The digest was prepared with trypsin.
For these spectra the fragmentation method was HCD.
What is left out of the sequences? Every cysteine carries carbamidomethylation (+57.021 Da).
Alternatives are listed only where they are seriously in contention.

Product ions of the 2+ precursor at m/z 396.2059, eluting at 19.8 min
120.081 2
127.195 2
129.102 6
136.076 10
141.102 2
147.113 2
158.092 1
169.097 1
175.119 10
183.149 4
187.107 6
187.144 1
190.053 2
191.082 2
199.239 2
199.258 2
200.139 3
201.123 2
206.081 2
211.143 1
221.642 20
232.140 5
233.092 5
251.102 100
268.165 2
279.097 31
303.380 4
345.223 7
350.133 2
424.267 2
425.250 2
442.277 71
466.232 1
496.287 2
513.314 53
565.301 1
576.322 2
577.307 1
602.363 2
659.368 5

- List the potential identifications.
  DYAPLGR (99%)

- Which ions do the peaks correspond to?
    251.102 a2
  442.277 y4
  513.314 y5
  279.097 b2
  221.642 y4^2+
  175.119 y1
  136.076 imm. Y
  345.223 y3
  232.140 y2
  183.149 internal-PL-CO
  424.267 y4-H2O
  425.250 y4-NH3
  141.102 internal-AP-CO
  350.133 b3
  496.287 y5-NH3
  268.165 internal-PLG
  211.143 internal-PL
  169.097 internal-AP
  158.092 y1-NH3

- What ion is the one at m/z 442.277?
  Peak m/z 442.277 -> y4: the last 4 residues (PLGR), charge 1+.

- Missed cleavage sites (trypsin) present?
  Missed sites: 0.

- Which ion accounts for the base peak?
  Peak at m/z 251.102, assigned a2: the first 2 residues (DY), charge 1+, minus CO.

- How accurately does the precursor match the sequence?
  The theoretical value, m/z 396.2060, yields a relative error of -0.1 ppm.